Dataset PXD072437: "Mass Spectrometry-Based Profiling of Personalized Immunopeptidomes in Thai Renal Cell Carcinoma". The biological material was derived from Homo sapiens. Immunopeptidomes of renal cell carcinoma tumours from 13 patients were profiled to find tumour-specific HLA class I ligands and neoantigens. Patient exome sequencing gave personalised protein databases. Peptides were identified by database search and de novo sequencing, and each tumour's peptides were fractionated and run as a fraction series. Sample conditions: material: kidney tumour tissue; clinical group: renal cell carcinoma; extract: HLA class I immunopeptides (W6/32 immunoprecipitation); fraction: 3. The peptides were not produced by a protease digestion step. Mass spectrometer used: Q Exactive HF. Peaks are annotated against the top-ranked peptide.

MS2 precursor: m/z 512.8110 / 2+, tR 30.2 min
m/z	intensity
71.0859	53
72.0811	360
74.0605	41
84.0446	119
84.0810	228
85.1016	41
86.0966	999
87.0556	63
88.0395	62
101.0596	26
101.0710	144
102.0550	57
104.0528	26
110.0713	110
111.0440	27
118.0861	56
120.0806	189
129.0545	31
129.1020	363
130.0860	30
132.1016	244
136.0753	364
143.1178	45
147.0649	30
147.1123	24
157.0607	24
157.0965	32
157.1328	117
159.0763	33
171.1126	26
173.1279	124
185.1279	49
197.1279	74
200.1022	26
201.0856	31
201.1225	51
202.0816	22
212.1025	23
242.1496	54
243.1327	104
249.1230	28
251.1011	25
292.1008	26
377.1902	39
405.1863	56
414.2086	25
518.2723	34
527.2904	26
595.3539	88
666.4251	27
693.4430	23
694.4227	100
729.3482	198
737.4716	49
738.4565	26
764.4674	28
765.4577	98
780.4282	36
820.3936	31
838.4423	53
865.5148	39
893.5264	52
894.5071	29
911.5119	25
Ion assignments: 132.1016 (y1 +L), 694.4227 (b6), 765.4577 (b7 +A), 893.5264 (b8 +Q), 242.1496 (y2-H2O), 243.1327 (y2-NH3), 894.5071 (y8-NH3), 666.4251 (a6), 737.4716 (a7), 72.0811 (immonium V), 84.0446 (immonium Q-NH3), 86.0966 (immonium L/I), 88.0395 (immonium D), 101.0710 (immonium Q)
Best candidate: LPRDVLAQL
Reliability: 85%
Next best: anything else (prob. 15%)
PTMs: none; Calculated monoisotopic mass: 1023.6077 Da; Precursor error: -0.2 ppm; Cleavages seen: 3 of 8; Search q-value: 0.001; Organism: Homo sapiens; Residues the ladder does not order: L1-L6